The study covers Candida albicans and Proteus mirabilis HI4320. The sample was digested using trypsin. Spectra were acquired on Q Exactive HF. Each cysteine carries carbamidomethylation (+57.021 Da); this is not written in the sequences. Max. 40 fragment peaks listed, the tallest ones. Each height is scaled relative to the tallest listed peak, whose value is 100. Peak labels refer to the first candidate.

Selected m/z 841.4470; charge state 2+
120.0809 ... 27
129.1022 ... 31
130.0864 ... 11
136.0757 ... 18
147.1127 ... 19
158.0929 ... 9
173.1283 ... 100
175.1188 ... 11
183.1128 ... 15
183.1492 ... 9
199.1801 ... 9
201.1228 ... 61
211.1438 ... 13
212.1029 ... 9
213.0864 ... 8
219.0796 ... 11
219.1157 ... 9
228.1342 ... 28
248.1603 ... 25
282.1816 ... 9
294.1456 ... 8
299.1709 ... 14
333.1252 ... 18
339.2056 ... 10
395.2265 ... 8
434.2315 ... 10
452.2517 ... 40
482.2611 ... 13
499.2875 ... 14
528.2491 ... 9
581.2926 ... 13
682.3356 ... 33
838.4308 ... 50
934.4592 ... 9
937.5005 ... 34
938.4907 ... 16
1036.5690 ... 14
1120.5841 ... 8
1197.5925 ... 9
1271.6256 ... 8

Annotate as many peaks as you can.
imm F at 120.0809, y1-H2O at 129.1022, y1-NH3 at 130.0864, y1 at 147.1127, a2 at 173.1283, b2-H2O at 183.1128, b2 at 201.1228, AM(ox) internal at 219.0796, LN internal at 228.1342, y2 at 248.1603, LNA internal at 299.1709, NAM(ox) internal at 333.1252, y3 at 395.2265, y4 at 452.2517, b5-NH3 at 482.2611, b5 at 499.2875, y5 at 581.2926, y6 at 682.3356, y8 at 838.4308, y9 at 937.5005, y10 at 1036.5690

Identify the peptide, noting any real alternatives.
SLLNAM(ox)VVGVTEGFTK, very high

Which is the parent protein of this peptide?
Large ribosomal subunit protein uL6 (rplF, B4F1J9, Proteus mirabilis), residues 70 to 85.